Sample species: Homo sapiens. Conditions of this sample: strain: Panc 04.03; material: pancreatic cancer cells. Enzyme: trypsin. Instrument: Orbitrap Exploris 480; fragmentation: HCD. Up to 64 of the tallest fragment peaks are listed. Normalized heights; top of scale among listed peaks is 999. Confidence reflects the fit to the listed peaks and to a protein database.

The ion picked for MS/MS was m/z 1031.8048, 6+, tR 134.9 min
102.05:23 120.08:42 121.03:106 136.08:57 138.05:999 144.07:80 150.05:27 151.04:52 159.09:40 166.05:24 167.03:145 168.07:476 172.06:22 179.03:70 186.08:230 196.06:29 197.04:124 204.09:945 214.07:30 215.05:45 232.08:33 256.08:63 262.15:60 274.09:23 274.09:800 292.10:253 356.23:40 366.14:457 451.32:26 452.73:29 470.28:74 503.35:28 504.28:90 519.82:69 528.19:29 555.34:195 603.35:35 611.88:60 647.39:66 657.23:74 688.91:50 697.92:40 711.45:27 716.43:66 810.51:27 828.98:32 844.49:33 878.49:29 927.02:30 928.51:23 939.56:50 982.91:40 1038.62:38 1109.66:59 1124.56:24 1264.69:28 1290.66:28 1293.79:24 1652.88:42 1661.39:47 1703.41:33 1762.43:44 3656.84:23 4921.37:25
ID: no reliable match
Neutral mass: 6184.785 Da